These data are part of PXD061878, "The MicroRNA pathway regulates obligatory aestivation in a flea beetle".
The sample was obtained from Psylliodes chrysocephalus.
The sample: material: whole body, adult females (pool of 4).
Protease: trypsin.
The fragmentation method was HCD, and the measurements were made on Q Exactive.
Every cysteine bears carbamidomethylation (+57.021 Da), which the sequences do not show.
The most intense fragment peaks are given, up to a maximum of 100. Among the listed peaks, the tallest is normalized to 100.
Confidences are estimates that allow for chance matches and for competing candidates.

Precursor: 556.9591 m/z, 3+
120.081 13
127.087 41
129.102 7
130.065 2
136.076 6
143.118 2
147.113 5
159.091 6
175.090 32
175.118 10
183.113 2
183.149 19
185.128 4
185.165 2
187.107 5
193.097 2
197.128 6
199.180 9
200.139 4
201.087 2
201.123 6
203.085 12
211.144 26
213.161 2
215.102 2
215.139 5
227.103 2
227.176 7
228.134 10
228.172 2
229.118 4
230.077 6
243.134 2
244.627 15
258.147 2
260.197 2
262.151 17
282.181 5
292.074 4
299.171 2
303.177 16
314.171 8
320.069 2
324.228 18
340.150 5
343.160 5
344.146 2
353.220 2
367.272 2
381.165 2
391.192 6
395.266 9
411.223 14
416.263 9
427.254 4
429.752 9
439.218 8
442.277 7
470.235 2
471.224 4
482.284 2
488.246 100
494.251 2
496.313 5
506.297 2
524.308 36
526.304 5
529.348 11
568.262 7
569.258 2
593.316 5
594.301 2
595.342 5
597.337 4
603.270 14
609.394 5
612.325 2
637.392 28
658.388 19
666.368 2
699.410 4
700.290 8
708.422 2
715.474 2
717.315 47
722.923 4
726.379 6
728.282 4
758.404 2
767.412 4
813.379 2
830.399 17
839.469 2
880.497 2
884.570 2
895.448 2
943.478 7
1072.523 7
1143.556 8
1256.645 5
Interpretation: AMPLLAEIINDPESR
Certainty: 99%
Could also be: none in contention
Calculated mass: 1667.8553 Da; Precursor error: +0.1 ppm; Explained intensity: 53%; Backbone bonds with an ion: 12 of 14; From protein: Uncharacterized protein (PSYICH_LOCUS3710, A0A9P0CPN2); Location: 926-940; Residues the ladder does not order: A1-M2, P3-L4
Annotated peaks: 175.090 is a2, 175.118 is y1, 203.085 is b2, 244.627 is y4²⁺, 262.151 is y2, 314.171 is int(LAE), 324.228 is int(PLL), 343.160 is int(IND), 391.192 is y3, 395.266 is int(PLLA), 427.254 is int(LLAE), 470.235 is y4-H2O, 471.224 is y4-NH3, 488.246 is y4, 524.308 is int(PLLAE), 526.304 is b5, 597.337 is b6, 603.270 is y5, 637.392 is int(PLLAEI), 700.290 is y6-NH3, 717.315 is y6, 726.379 is b7, 813.379 is y7-NH3, 830.399 is y7, 839.469 is b8, 943.478 is y8, 1072.523 is y9, 1143.556 is y10, 1256.645 is y11